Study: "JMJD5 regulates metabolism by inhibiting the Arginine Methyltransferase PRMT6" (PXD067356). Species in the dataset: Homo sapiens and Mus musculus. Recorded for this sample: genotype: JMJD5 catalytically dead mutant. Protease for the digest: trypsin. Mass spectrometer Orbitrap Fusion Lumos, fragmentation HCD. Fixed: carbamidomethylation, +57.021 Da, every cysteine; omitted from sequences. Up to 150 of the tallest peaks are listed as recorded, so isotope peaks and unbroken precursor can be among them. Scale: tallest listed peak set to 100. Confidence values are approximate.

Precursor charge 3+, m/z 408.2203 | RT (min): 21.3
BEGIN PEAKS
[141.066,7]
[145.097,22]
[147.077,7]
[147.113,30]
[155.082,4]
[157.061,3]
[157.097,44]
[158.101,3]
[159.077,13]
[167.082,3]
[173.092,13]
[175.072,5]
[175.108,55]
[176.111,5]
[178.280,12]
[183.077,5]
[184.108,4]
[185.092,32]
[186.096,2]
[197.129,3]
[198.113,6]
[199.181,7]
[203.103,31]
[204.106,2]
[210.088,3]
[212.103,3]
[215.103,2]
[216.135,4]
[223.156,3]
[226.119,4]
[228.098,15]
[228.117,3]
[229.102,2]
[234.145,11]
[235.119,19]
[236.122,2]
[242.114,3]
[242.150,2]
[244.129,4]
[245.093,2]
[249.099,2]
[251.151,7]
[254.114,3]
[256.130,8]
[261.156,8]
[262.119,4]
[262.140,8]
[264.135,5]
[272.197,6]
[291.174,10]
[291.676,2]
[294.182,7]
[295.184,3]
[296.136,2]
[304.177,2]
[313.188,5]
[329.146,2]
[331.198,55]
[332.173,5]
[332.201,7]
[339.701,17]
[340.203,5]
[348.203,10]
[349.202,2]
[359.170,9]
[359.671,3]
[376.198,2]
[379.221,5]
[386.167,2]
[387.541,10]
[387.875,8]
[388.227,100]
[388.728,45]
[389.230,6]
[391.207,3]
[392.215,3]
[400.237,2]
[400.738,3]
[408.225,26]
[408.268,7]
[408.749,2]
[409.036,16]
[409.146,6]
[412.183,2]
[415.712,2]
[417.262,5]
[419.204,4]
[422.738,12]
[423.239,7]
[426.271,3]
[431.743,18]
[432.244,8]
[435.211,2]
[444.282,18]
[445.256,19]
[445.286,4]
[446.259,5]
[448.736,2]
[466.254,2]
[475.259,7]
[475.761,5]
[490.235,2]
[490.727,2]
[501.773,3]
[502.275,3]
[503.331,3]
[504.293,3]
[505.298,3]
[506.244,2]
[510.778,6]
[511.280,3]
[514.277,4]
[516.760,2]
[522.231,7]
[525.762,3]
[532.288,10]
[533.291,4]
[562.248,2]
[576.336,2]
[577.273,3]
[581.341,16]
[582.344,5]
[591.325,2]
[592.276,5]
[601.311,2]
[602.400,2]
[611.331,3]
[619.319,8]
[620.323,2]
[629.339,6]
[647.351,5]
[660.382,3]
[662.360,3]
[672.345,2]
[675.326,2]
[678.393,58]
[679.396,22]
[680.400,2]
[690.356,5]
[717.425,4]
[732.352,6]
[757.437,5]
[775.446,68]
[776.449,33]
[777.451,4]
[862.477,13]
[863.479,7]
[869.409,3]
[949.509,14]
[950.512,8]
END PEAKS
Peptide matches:
- TTASSPPHLPSK [0.99]
Molecular formula: C53H87N15O18 | Monoisotopic mass: 1221.6354 Da | Precursor error: +3.0 ppm | Matched intensity: 74% | Bond coverage: 10 of 11 | Protein match: Probable ubiquitin carboxyl-terminal hydrolase MINDY-4 (MINDY4, Q4G0A6) | Protein's organism: Homo sapiens | Precursor neutral mass: 1221.639 Da | Stretches of unproven order: none
Ion assignments: y1 (147.113), y2 (234.145), y3 (331.198), y4 (444.282), y5 (581.341), y5²⁺ (291.174), y6 (678.393), y6²⁺ (339.701), y7 (775.446), y7²⁺ (388.227), y8 (862.477), y8²⁺ (431.743), y9 (949.509), y9²⁺ (475.259), y10²⁺ (510.778), b2 (203.103), y2-H2O (216.135), y3-H2O (313.188), y3-H2O²⁺ (157.097), y4-H2O (426.271), y6-H2O (660.382), y7-H2O (757.437), y7-H2O²⁺ (379.221), y8-H2O²⁺ (422.738), y9-H2O²⁺ (466.254), y10-H2O²⁺ (501.773), b2-H2O (185.092), b3-H2O (256.130), a2 (175.108), int. AS-H2O (141.066), int. TA-CO (145.097), int. SS-CO (147.077), int. TA-H2O (155.082), int. SS-H2O (157.061), int. AS (159.077), int. TA (173.092), int. SS (175.072), int. HL-CO (223.156), int. PH (235.119), int. HL (251.151), int. PPH (332.173), int. PHL (348.203), int. SPPH (419.204), int. PPHL (445.256), int. PHLPS (532.288), int. PPHLPS (629.339), a2 isotope (176.111), b2-H2O isotope (186.096), b2 isotope (204.106), int. PH isotope (236.122), y5²⁺ isotope (291.676), y3 isotope (332.201), y6²⁺ isotope (340.203), y7²⁺ isotope (388.728), y7²⁺ 2nd isotope (389.230), y8-H2O²⁺ isotope (423.239), y8²⁺ isotope (432.244), y4 isotope (445.286), int. PPHL isotope (446.259), y9²⁺ isotope (475.761), y10-H2O²⁺ isotope (502.275), y10²⁺ isotope (511.280), int. PHLPS isotope (533.291), y5 isotope (582.344), y6 isotope (679.396), y6 2nd isotope (680.400), y7 isotope (776.449), y7 2nd isotope (777.451), y8 isotope (863.479), y9 isotope (950.512)